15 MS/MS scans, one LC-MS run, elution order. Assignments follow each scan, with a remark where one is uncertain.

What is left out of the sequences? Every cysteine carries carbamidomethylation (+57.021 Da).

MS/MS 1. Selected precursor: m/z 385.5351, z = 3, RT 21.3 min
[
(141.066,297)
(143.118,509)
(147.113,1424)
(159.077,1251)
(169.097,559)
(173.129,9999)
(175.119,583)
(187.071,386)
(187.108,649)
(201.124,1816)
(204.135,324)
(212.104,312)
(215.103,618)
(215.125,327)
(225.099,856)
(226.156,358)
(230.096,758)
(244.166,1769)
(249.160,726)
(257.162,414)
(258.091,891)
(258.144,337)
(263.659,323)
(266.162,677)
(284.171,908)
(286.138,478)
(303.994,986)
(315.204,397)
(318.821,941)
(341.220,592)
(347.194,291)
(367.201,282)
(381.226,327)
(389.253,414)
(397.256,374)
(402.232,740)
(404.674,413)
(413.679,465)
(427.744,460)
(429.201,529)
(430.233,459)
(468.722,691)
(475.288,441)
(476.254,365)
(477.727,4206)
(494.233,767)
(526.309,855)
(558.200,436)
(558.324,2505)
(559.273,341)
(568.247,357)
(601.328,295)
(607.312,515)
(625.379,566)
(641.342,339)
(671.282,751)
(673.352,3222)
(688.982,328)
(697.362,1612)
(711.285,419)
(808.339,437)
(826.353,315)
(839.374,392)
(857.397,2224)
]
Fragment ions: 175.119 y1; 389.253 y3; 526.309 y4; 263.659 y4(2+); 625.379 y5; 427.744 y7(2+); 347.194 y9(3+); 187.071 b2; 476.254 y8-17(2+); 159.077 a2
First choice: DANTQVHTLR [fairly confident]
Matched intensity: 10%; Organism: Bos taurus; Residues whose order the peaks leave open: T4-Q5, T8-L9

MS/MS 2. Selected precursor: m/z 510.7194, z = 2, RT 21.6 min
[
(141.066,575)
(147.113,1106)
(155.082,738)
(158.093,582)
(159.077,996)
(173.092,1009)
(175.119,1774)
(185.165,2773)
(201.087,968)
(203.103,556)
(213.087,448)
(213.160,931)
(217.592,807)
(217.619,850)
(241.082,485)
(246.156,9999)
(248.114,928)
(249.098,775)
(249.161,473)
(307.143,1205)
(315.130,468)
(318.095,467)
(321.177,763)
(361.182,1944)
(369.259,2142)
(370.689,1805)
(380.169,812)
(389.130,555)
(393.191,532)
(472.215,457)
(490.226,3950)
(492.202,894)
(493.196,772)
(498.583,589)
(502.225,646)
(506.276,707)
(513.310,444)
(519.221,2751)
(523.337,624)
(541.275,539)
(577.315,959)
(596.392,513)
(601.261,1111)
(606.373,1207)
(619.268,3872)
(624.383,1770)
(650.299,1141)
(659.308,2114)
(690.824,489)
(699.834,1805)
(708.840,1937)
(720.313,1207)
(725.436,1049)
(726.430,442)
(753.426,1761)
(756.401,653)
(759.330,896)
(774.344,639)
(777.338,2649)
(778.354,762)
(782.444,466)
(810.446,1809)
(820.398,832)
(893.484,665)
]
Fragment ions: 147.113 y1; 307.143 y2; 519.221 y4; 159.077 b2; 389.130 b4; 141.066 b2-18
First choice: ASDDIPDCK [fairly confident]
Matched intensity: 9%; Organism: Bos taurus; Residues whose order the peaks leave open: A1-S2, P6-D7
Likely also present: IVRPGTEGTEEDAR (3+), giving 175.119 y1; 213.160 b2; 246.156 y2; 361.182 y3; 369.259 b3; 490.226 y4; 523.337 b5; 619.268 y5; 624.383 b6; 720.313 y6; 753.426 b7; 777.338 y7; 810.446 b8

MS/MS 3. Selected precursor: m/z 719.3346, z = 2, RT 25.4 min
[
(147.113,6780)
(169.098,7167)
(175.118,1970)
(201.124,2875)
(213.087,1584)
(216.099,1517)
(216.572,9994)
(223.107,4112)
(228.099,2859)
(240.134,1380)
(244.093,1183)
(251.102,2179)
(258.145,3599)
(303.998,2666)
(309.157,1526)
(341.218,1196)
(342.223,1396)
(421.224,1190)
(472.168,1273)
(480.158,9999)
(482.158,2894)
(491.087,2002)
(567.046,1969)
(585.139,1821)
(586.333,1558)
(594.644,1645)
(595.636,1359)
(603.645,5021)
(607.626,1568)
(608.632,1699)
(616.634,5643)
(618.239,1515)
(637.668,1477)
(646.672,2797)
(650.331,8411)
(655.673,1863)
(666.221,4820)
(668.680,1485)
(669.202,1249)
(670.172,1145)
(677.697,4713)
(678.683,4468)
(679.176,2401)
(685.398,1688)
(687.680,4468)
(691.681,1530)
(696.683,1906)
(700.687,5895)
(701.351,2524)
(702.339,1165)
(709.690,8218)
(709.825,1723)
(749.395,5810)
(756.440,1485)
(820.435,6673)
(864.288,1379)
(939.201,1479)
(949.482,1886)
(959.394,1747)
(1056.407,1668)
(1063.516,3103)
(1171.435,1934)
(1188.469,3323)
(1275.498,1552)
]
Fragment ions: 175.118 y1; 421.224 y3; 650.331 y5; 749.395 y6; 820.435 y7; 949.482 y8; 1063.516 y9; 618.239 b6; 586.333 y5-64; 685.398 y6-64; 756.440 y7-64; 228.099 b3-18; 472.168 b5-17
First choice: SSAENEAVTQM(ox)VR [confident]
Matched intensity: 21%; Organism: Bos taurus; Residues whose order the peaks leave open: S1-E4, T9-Q10, M11-V12

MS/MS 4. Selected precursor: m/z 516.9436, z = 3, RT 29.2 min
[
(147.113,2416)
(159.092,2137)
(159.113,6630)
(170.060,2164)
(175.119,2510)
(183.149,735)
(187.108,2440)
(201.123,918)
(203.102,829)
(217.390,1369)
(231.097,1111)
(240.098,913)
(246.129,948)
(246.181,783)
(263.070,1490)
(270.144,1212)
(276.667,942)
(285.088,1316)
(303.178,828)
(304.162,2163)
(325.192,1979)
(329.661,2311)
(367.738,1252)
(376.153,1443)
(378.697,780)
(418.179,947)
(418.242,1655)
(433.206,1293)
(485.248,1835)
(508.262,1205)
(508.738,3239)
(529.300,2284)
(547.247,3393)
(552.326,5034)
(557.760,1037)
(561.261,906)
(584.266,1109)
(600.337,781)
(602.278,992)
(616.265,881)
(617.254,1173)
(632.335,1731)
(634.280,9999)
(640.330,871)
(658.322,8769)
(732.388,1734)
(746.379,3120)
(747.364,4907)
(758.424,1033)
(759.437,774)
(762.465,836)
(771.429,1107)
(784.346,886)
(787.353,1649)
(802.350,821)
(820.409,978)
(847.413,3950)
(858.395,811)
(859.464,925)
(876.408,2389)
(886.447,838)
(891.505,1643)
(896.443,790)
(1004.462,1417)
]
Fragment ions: 175.119 y1; 303.178 y2; 561.261 y4; 658.322 y5; 329.661 y5(2+); 787.353 y6; 552.326 b5; 276.667 b5(2+); 325.192 b6(2+); 762.465 b7; 891.505 b8
First choice: VARPQPLEPEEQR [confident]
Matched intensity: 23%; Organism: Bos taurus; Residues whose order the peaks leave open: V1-Q5
Likely also present: SSLNDVTAAR (2+), giving 418.242 y4; 632.335 y6; 746.379 y7; 859.464 y8

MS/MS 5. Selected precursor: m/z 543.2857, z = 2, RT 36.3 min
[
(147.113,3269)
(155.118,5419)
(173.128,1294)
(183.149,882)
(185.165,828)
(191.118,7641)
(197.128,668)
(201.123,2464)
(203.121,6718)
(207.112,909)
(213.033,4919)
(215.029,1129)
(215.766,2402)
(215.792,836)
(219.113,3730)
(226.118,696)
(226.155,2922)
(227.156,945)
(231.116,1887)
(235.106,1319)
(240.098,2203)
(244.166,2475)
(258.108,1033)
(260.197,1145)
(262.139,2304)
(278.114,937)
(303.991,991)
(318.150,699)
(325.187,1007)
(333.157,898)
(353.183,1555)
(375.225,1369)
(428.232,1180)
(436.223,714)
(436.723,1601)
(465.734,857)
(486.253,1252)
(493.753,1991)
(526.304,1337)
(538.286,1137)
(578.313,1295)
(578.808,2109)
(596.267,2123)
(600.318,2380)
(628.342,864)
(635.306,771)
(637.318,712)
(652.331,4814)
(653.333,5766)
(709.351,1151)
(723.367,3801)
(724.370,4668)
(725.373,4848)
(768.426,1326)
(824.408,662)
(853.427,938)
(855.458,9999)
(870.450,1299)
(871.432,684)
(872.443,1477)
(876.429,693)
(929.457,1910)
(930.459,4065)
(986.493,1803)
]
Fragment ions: 147.113 y1; 260.197 y2; 526.304 y4; 768.426 y6; 855.458 y7; 428.232 y7(2+); 986.493 y8; 493.753 y8(2+); 231.116 b2; 318.150 b3; 203.121 a2
First choice: VMSIEHEIK [confident]
Matched intensity: 23%; Organism: Bos taurus; Residues whose order the peaks leave open: I4-E5, H6-E7

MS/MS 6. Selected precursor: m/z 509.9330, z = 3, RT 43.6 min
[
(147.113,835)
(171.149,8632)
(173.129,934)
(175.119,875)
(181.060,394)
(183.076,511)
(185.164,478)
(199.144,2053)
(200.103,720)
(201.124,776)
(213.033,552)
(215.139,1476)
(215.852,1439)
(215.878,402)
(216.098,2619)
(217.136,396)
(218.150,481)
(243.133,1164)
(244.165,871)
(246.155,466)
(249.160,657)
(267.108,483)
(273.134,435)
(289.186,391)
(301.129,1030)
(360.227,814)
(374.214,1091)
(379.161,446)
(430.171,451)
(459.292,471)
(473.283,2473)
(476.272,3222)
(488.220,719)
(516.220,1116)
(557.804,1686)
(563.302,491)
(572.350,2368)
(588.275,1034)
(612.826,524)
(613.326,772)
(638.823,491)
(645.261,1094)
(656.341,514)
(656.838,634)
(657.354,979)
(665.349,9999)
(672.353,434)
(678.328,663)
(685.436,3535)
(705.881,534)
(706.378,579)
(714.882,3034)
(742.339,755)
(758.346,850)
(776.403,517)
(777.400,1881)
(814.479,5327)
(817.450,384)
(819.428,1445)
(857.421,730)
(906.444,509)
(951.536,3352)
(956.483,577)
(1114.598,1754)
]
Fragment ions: 147.113 y1; 218.150 y2; 289.186 y3; 360.227 y4; 459.292 y5; 201.124 y2-17; 665.349 b6-18
First choice: VM(ox)VHSLEEQVAAAK [fairly confident]
Matched intensity: 16%; Organism: Bos taurus; Residues whose order the peaks leave open: V1-Q9
Likely also present: VVSQYHELVVQAR (3+), giving 175.119 y1; 199.144 b2; 246.155 y2; 374.214 y3; 473.283 y4; 572.350 y5; 685.436 y6; 814.479 y7; 951.536 y8; 956.483 b8; 1114.598 y9

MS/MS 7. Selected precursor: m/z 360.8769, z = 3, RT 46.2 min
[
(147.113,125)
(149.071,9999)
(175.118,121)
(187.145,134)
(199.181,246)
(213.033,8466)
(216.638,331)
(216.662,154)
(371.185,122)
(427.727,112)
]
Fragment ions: 175.118 y1; 371.185 y7(2+); 427.727 y8(2+); 199.181 a2
First choice: LLLGSDHGLR [fairly confident]
Matched intensity: 3%; Organism: Bos taurus; Residues whose order the peaks leave open: G4-L9

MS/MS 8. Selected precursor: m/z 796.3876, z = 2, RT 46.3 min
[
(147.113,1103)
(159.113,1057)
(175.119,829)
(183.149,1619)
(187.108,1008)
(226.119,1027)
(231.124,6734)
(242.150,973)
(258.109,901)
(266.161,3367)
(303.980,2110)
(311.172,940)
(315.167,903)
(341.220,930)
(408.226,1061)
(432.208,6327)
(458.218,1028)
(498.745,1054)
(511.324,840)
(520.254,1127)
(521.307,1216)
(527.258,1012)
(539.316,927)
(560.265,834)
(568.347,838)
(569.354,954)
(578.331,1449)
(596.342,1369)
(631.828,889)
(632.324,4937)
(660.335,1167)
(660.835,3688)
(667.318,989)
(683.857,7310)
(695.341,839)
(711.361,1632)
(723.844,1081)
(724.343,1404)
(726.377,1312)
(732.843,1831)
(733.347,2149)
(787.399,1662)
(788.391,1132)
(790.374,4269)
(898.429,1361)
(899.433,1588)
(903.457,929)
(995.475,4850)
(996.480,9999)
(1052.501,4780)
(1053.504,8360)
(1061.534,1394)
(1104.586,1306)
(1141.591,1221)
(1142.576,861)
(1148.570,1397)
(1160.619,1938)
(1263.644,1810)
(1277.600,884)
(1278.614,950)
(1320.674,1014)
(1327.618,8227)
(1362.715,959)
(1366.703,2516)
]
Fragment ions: 175.119 y1; 790.374 y6; 903.457 y7; 1061.534 y9; 1148.570 y10; 1277.600 y11; 187.108 b2; 315.167 b3; 726.377 y6-64; 159.113 a2
First choice: SVQESGTLPLM(ox)EER [fairly confident]
Matched intensity: 10%; Organism: Bos taurus; Residues whose order the peaks leave open: S1-V2, G6-T7, P9-E13

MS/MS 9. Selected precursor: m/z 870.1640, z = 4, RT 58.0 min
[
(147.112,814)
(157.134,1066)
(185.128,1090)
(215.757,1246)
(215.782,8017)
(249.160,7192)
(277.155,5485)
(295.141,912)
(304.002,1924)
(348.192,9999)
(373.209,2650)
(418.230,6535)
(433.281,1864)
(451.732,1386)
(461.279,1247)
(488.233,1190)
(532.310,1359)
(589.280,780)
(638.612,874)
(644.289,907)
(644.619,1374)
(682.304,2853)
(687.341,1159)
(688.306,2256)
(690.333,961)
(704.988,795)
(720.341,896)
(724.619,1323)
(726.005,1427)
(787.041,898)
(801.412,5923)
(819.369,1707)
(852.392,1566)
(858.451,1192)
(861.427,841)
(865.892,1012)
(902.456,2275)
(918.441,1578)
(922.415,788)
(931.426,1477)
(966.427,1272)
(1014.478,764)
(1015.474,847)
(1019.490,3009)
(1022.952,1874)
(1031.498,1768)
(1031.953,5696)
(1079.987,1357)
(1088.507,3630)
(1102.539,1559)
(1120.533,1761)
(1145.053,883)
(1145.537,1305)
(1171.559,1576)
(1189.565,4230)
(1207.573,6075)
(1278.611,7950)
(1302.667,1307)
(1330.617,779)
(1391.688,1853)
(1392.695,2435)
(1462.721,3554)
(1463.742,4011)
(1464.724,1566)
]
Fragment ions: 147.112 y1; 418.230 y4; 801.412 y8; 902.456 y9; 451.732 y9(2+); 1031.498 y10; 1102.539 y11; 1189.565 y12; 1302.667 y13; 1463.742 y28(2+); 931.426 b16(2+); 1031.953 b18(2+); 688.306 b18(3+); 1088.507 b19(2+); 726.005 b19(3+); 1145.053 b20(2+); 687.341 y7-17; 1014.478 y10-17; 1171.559 y12-18; 922.415 b16-18(2+); 966.427 b17-17(2+); 1022.952 b18-18(2+); 1079.987 b19-17(2+); 1330.617 b24-17(2+); 865.892 parent-17(4+); 1015.474 y10-17 13C
First choice: EQFM(ox)ENHHPVHSATSISNIISAETPNTAPSSK [fairly confident]
Matched intensity: 38%; Organism: Bos taurus; Residues whose order the peaks leave open: E1-M4, E5-I16, S17-N18, P25-A28, P29-S31
Likely also present: YIAIASTTVETTDPEK (2+), giving 277.155 b2; 348.192 b3; 373.209 y3; 461.279 b4; 488.233 y4; 532.310 b5; 589.280 y5; 690.333 y6; 819.369 y7; 918.441 y8; 1019.490 y9; 1120.533 y10; 1207.573 y11; 1278.611 y12; 1391.688 y13; 1462.721 y14

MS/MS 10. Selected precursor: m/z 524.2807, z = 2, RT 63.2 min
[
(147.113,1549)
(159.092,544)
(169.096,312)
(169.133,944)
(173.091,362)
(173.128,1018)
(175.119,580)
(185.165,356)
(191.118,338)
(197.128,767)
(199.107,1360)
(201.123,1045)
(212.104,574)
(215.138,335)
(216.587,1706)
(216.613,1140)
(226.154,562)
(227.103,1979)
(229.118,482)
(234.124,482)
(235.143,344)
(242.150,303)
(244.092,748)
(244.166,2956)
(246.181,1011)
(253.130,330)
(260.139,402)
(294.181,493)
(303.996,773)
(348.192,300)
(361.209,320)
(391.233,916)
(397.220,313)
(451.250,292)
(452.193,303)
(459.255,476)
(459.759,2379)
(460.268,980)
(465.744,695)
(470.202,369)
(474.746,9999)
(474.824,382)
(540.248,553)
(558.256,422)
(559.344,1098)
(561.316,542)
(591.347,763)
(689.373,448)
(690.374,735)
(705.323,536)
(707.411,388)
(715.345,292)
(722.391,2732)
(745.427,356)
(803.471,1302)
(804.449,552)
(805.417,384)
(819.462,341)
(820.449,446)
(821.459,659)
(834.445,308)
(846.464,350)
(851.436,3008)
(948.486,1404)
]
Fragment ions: 147.113 y1; 244.166 y2; 391.233 y3; 591.347 y5; 722.391 y6; 851.436 y7; 948.486 y8; 474.746 y8(2+); 197.128 b2; 558.256 b5; 226.154 y2-18; 465.744 y8-18(2+); 540.248 b5-18; 169.133 a2; 173.128 int. TV-28; 199.107 int. PE-28; 201.123 int. TV; 227.103 int. PE; 348.192 int. TVF; 705.323 int. PEMTVF
First choice: VPEMTVFPK [confident]
Matched intensity: 57%; Organism: Bos taurus; Residues whose order the peaks leave open: none

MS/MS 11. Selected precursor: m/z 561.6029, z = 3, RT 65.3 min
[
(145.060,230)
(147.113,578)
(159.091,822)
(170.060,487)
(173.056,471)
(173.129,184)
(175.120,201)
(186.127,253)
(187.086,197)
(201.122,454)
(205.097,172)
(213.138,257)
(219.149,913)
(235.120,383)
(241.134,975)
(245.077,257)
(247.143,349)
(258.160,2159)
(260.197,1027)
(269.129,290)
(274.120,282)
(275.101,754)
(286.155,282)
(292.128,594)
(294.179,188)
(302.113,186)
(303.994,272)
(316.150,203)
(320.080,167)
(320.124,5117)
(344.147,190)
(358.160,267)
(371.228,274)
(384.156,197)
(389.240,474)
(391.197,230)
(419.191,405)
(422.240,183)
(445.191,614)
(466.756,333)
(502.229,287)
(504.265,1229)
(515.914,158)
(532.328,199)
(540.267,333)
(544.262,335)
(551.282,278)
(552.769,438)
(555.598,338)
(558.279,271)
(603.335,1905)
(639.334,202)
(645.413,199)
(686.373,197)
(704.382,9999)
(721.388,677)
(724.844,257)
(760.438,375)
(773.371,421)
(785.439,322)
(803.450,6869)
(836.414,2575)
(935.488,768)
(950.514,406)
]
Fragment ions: 175.120 y1; 532.328 y4; 645.413 y5; 760.438 y6; 724.844 y12(2+); 773.371 y13(2+); 515.914 y13(3+); 235.120 b2; 555.598 parent-18(3+)
First choice: HPGEDYSHDLMLLR [fairly confident]
Matched intensity: 5%; Organism: Bos taurus; Residues whose order the peaks leave open: G3-H8, M11-L13

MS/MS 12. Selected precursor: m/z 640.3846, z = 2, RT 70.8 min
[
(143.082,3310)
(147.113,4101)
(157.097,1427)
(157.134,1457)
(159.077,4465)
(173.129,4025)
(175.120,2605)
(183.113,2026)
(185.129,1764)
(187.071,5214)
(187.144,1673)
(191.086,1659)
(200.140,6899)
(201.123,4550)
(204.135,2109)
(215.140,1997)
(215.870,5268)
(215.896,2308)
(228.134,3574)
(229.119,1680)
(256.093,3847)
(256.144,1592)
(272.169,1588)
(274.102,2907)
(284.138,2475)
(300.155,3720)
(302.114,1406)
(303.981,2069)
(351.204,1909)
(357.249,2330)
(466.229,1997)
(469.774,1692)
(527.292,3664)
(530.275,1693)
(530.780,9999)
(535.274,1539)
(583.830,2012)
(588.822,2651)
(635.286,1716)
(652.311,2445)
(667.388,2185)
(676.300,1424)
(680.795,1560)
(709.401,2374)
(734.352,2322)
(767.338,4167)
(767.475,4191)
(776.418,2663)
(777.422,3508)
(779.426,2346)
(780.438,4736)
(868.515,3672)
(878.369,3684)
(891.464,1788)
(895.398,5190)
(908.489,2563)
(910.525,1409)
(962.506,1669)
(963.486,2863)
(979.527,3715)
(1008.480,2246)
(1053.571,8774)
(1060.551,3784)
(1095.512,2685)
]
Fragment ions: 147.113 y1; 357.249 y3; 868.515 y8; 157.097 b2; 228.134 b3; 200.140 a3
First choice: VGAALTPELAPIK [fairly confident]
Matched intensity: 12%; Organism: Bos taurus; Residues whose order the peaks leave open: V1-G2, A4-L5, T6-A10, P11-I12
Likely also present: DASLQDWDFGK (2+), giving 187.071 b2; 204.135 y2; 274.102 b3; 351.204 y3; 466.229 y4; 652.311 y5; 767.338 y6; 895.398 y7; 1008.480 y8; 1095.512 y9

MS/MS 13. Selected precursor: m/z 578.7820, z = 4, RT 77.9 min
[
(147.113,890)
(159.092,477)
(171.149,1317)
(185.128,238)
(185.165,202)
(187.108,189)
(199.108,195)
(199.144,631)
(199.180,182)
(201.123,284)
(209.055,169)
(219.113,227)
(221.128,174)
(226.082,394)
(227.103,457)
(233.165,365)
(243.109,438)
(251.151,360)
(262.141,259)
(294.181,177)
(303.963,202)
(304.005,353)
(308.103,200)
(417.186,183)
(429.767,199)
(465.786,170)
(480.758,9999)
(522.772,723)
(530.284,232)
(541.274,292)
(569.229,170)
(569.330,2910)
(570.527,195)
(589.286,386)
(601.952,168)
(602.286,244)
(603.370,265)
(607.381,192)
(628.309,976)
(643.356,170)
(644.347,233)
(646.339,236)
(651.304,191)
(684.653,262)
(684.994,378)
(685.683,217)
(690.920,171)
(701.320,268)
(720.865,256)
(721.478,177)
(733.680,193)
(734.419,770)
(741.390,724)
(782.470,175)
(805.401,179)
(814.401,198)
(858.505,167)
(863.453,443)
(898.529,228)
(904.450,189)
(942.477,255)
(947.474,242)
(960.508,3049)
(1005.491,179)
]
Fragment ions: 147.113 y1; 541.274 y4; 628.309 y5; 741.390 y6; 904.450 y7; 1005.491 y8; 720.865 y12(2+); 942.477 y16(2+); 243.109 b2; 226.082 b2-17; 159.092 immonium W
First choice: NQWDNTLHLANTYLSHQEK [fairly confident]
Matched intensity: 14%; Organism: Bos taurus; Residues whose order the peaks leave open: N1-Q2, D4-L7, H8-N11, H16-E18

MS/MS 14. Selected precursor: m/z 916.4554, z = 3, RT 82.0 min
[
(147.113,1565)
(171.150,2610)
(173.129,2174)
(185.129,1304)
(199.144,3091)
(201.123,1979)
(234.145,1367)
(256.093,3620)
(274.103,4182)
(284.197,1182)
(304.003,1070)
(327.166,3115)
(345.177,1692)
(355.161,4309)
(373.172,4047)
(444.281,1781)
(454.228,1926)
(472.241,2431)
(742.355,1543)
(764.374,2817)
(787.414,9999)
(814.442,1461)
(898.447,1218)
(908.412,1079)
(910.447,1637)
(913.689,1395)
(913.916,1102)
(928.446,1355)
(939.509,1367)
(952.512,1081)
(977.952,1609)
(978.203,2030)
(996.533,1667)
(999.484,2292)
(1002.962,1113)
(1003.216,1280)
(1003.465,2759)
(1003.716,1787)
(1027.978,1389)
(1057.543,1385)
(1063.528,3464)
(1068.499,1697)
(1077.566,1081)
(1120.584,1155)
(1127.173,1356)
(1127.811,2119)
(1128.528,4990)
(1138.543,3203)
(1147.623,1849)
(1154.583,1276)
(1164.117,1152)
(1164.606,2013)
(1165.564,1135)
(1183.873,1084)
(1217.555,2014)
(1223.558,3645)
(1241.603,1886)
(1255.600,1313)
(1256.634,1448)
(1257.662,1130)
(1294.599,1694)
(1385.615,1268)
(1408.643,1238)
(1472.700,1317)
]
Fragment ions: 814.442 y7; 1147.623 y10; 1120.584 y20(2+); 910.447 parent-18(3+)
First choice: FDSASSSYYLAAHSLPHVINPVESR [tentative]

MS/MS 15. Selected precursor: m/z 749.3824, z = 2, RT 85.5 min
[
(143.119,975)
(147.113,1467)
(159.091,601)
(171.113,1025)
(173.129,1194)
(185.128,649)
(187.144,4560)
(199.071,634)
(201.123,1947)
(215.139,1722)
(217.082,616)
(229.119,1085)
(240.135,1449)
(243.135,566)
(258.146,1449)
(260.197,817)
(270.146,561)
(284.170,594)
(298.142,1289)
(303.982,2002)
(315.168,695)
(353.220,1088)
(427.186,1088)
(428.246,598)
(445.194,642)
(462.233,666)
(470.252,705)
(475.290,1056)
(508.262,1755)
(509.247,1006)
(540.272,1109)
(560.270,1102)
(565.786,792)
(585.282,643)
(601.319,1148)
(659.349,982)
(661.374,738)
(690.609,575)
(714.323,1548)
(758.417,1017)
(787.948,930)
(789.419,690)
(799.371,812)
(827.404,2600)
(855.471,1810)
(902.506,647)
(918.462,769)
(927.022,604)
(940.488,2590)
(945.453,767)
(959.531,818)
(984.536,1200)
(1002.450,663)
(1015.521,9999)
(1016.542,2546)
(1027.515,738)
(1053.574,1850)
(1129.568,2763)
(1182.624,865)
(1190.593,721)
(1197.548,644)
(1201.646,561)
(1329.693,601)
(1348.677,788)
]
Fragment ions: 147.113 y1; 284.170 y2; 470.252 y3; 585.282 y4; 714.323 y5; 827.404 y6; 940.488 y7; 1053.574 y8; 1182.624 y9; 217.082 b2; 445.194 b4; 462.233 y7-17(2+); 199.071 b2-18; 298.142 b3-18; 427.186 b4-18; 540.272 b5-18; 159.091 immonium W
First choice: ESVELLLEDWHK [confident]
Matched intensity: 24%; Organism: Bos taurus; Residues whose order the peaks leave open: E1-S2

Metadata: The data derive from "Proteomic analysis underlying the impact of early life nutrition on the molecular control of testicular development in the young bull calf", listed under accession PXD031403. The sample analysed here came from Bos taurus. Sample conditions: material: testes parenchyma. Protein cleavage by trypsin. Fragment spectra were generated by HCD and measured on Q Exactive.